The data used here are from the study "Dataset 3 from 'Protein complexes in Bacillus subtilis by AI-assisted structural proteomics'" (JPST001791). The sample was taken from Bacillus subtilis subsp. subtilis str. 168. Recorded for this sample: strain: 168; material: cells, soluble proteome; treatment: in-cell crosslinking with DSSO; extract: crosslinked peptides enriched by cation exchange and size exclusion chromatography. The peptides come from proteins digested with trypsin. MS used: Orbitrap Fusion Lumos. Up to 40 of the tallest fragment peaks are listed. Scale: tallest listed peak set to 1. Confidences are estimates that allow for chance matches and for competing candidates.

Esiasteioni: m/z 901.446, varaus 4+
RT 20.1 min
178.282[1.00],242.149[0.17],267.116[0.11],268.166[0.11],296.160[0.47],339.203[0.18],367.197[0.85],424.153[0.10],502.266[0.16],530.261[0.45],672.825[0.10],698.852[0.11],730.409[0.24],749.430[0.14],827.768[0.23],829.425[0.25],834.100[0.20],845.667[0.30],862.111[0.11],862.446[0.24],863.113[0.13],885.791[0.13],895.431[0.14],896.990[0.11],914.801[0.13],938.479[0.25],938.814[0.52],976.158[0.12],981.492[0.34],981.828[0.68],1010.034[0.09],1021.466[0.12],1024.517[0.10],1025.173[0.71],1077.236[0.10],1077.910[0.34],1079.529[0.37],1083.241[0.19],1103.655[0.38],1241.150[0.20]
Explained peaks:
730.409 → y7
1024.517 → y9 +MY
1010.034 → y18^2
862.111 → y24^3
885.791 → y25^3 +A
914.801 → y26^3 +S
938.479 → y27^3 +A
981.492 → y28^3 +E
1025.173 → y29^3 +M
1079.529 → y30^3 +Y
296.160 → b3 +(-17.03)-QLA
367.197 → b4 +A
530.261 → b5 +Y
502.266 → y5-H2O
268.166 → a3
339.203 → a4
424.153 → int. YME
862.446 → y24^3 13C
938.814 → y27^3 13C
981.828 → y28^3 13C
Putative peptide: (-17.03)-QLAAYMEASAVSGGHQVLKPADKQDMYPLSSAQK
Assignment confidence: probable
Not ruled out: none
Modified residues: cyclisation to pyroglutamate on the N-terminus | Molecular formula: C157H248N42O51S2 | Theoretical neutral mass: 3601.7545 Da | Protein: Surfactin synthase subunit 2 (srfAB, Q04747) | Location: 2071-2104 | Species: Bacillus subtilis | Order not shown by the fragments: Q1-A3, V11-Q16, V17-D25, M26-Y27, P28-K34